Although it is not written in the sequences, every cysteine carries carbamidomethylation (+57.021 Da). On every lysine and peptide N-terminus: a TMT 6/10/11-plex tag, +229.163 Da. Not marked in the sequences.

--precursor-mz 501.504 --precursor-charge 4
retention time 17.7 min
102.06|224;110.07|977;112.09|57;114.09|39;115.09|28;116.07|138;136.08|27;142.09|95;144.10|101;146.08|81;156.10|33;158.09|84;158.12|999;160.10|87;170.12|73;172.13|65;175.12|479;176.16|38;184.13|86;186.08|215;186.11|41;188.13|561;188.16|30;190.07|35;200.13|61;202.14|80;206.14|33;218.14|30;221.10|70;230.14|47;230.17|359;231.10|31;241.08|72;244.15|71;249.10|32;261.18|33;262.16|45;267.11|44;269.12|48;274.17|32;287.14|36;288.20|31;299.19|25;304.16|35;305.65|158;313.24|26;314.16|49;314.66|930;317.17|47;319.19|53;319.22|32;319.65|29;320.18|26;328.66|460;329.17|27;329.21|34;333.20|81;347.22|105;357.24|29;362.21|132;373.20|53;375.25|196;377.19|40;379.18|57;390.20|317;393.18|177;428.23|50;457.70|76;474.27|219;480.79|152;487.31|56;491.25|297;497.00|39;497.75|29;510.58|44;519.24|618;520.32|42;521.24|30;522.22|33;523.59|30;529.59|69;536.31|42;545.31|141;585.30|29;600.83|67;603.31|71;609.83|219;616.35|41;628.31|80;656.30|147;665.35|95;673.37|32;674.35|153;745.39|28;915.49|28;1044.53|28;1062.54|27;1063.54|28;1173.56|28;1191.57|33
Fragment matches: 175.12 is y1 +R, 304.16 is y2 +E, 474.27 is y4 +GL, 603.31 is y5 +E, 480.79 is y6^2+ +K, 545.31 is y7^2+ +E, 609.83 is y8^2+ +E, 674.35 is y9^2+ +E, 390.20 is b1 +C, 519.24 is b2 +E, 656.30 is b3 +H, 328.66 is b3^2+, 393.18 is b4^2+ +E, 457.70 is b5^2+ +E, 522.22 is b6^2+ +E, 510.58 is b8^3+ +KE, 529.59 is b9^3+ +G, 158.09 is y1-17, 287.14 is y2-17, 585.30 is y5-18, 536.31 is y7-18^2+, 600.83 is y8-18^2+, 665.35 is y9-18^2+, 319.65 is b3-18^2+, 362.21 is a1, 491.25 is a2, 628.31 is a3, 497.00 is parent-18^4+, 249.10 is EH-18 internal, 267.11 is EH internal, 487.31 is EK internal, 616.35 is EEK internal, 673.37 is EKEG internal, 745.39 is EEEK internal, 102.06 is E immonium, 110.07 is H immonium, 112.09 is R-17 immonium, 230.17 is cleaved tag
First choice: CEHEEEKEGLER
Conf.: 0.99
Modified residues: only the fixed ones; Share of listed intensity explained: 52%; Backbone bonds with an ion: 11 of 11; From protein: Rab3 GTPase-activating protein catalytic subunit (Rab3gap1, Q80UJ7); Organism: Mus musculus

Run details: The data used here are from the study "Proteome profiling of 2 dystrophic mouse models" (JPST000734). The origin of the sample is Mus musculus. The sample: strain: C57BL/6 background; material: tibialis anterior muscle; health: mixed: healthy and Duchenne muscular dystrophy models; time: 16 weeks of age; multiplexed genotypes: wild type, mdx, mdx52 (3 mice each); fraction: IEF fraction 47. For digestion, trypsin was used. The spectra come from Q Exactive, and fragmentation was by HCD.